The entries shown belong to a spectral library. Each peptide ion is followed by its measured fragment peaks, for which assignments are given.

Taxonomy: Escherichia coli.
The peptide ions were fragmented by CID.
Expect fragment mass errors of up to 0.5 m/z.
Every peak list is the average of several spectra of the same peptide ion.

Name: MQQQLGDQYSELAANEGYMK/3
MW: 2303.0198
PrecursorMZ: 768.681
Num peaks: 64
441.2 25 y3
498.2 30 y4
499.2 9 y4 isotope
515.9 12
546.7 22
609.5 12
627.3 14 y5
629.4 41 b5
630.4 10 b5 isotope
645.9 29 b11-H2O^2
654.9 28 b11^2
662.2 16
663.4 11
682.1 12
698.0 11
702.6 15
703.6 22
711.4 63 b12^2
712.5 11
724.5 12
728.7 18
734.3 10
737.7 15
738.6 13
741.4 77 y6
742.4 22 y6 isotope
782.6 26 b14^2
793.5 9
795.3 12 y7-NH3
801.5 15
812.4 100 y7
813.4 30 y7 isotope
838.6 15 y15^2
839.6 10
864.3 17
865.5 17
866.5 12
883.4 68 y8
884.4 30 y8 isotope
895.6 11
904.0 62 b16^2
904.9 24
923.5 13
929.5 39 b8
930.3 29
932.5 65 b17^2
933.6 23
950.4 16
978.6 22
989.5 17
994.2 21
996.4 21 y9
997.4 13 y9 isotope
1005.2 16
1006.1 13
1014.5 66
1071.0 11
1079.5 58 b19^2
1080.4 28
1092.3 29 b9
1093.4 11 b9 isotope
1125.7 10 y10
1308.4 22 b11
1309.5 14 b11 isotope
Probability: 99%